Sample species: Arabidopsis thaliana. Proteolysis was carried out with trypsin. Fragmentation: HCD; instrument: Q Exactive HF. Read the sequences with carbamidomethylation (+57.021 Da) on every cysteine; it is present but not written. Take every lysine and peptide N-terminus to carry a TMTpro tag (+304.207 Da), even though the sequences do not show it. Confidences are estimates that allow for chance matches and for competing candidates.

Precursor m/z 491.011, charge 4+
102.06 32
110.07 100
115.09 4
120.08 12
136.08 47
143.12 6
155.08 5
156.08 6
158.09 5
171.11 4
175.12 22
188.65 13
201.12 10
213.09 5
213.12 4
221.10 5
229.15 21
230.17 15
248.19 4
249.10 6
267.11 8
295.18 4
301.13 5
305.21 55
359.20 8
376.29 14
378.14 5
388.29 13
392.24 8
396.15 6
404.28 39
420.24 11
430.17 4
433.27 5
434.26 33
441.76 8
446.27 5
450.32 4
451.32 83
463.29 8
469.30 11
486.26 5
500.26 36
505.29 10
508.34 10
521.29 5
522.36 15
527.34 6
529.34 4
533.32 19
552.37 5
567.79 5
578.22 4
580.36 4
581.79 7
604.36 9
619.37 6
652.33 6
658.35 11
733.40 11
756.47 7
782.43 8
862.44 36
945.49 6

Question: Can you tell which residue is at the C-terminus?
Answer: That is lysine (K).

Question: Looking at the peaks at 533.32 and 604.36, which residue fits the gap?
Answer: Observed difference: 71.04. Matching residue: alanine (A). Residue mass: 71.04.

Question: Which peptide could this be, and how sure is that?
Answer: VEAEEHYYNAK, 99%

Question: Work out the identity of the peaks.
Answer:
m/z 102.06: imm(E)
m/z 110.07: imm(H)
m/z 136.08: imm(Y)
m/z 249.10: internal-EH-H2O
m/z 267.11: internal-EH
m/z 301.13: internal-HY
m/z 305.21: intact tag
m/z 376.29: a1
m/z 378.14: internal-EEH-H2O
m/z 396.15: internal-EEH
m/z 404.28: b1
m/z 430.17: internal-EHY
m/z 451.32: y1
m/z 500.26: b6++
m/z 522.36: y2
m/z 533.32: b2
m/z 581.79: b7++
m/z 604.36: b3
m/z 619.37: y3-NH3
m/z 733.40: b4
m/z 782.43: y4-NH3
m/z 862.44: b5
m/z 945.49: y5-NH3

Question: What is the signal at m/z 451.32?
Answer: Peak m/z 451.32 -> y1: the last residue (K), charge 1+.

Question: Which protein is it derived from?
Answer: UDP-sulfoquinovose synthase, chloroplastic (SQD1, O48917), residues 411 to 421; the same sequence is also encoded elsewhere (other genes: 2).